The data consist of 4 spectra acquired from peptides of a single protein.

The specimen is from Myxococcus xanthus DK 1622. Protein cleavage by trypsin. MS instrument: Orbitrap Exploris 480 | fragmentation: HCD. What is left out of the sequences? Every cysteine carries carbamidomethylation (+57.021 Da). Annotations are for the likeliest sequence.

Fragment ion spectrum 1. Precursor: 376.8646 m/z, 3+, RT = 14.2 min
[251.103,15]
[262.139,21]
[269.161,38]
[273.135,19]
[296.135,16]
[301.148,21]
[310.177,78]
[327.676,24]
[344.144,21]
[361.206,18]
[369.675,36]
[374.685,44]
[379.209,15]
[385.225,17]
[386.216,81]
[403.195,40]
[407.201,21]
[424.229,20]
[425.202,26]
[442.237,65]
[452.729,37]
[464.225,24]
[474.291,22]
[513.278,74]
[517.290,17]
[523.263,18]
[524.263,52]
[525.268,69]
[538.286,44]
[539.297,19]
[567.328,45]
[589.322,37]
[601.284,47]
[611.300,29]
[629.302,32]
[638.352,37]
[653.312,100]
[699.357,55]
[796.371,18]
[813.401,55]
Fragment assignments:
385.225: y3 +HTK
442.237: y4 +G
513.278: y5 +A
699.357: y6 +W
813.401: y7 +N
407.201: y7^2
424.229: y4-H2O
796.371: y7-NH3
296.135: internal GHT
Top hit: TTLNWAGHTK
Match confidence: firm

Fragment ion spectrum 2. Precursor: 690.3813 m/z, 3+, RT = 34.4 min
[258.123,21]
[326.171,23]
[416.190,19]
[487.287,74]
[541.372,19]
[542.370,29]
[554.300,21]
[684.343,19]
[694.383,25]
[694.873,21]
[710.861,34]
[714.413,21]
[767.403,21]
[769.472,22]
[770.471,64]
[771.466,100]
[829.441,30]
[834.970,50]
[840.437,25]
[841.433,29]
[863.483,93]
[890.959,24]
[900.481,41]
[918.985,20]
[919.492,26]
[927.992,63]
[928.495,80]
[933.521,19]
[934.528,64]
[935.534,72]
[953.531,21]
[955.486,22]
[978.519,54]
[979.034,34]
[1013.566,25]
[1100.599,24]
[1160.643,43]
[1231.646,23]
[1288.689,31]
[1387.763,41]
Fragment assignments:
487.287: y4
714.413: y6 +QV
829.441: y7 +D
900.481: y8 +A
1013.566: y9 +L
1160.643: y10 +F
1288.689: y11 +Q
1387.763: y12 +V
694.383: y12^2
834.970: y15^2 +PAI
863.483: y16^2 +G
927.992: y17^2 +E
978.519: y18^2 +T
918.985: y17-H2O^2
919.492: y17-NH3^2
326.171: b3-H2O
928.495: y17^2 isotope
Top hit: LTEGPAIVQFLADQVPDKK
Match confidence: firm

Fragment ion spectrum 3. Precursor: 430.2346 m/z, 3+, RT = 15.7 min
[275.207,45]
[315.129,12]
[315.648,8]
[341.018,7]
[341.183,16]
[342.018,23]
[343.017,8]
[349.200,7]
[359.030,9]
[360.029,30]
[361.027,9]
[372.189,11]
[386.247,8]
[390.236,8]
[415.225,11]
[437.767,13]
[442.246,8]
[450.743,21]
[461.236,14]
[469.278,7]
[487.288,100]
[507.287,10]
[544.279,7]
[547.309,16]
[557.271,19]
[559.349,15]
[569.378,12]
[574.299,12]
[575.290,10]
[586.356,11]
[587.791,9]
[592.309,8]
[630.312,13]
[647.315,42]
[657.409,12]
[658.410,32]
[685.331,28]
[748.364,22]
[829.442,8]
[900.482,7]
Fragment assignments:
275.207: y2 +KK
390.236: y3 +D
487.288: y4 +P
586.356: y5 +V
829.442: y7 +DQ
415.225: y7^2
900.482: y8 +A
450.743: y8^2
507.287: y9^2 +L
469.278: y4-H2O
349.200: y6-NH3^2
372.189: b3-NH3
442.246: b4-H2O
557.271: b5-H2O
685.331: b6-H2O
315.129: internal ADQ
341.183: internal PDK
Top hit: QFLADQVPDKK
Match confidence: firm

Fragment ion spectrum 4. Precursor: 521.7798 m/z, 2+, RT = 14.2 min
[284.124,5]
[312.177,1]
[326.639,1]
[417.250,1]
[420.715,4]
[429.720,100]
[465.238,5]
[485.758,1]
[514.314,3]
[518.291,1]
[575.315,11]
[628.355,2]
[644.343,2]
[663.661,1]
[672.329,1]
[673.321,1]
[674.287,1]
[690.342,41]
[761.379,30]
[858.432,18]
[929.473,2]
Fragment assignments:
417.250: y3 +LER
518.291: y4 +T
575.315: y5 +G
690.342: y6 +N[+0.9840]
761.379: y7 +A
858.432: y8 +P
429.720: y8^2
929.473: y9 +A
465.238: y9^2
672.329: y6-H2O
673.321: y6-NH3
420.715: y8-H2O^2
284.124: internal PAN[+0.9840]
Top hit: LAPAN[+0.9840]GTLER
Match confidence: firm

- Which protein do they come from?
  Glutathione S-transferase (gst, Q1CZB6).

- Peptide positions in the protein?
  LTEGPAIVQFLADQVPDKK (63-81), QFLADQVPDKK (71-81), LAPANGTLER (82-91), TTLNWAGHTK (160-169).

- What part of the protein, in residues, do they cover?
  Coverage 19% (39/202 residues).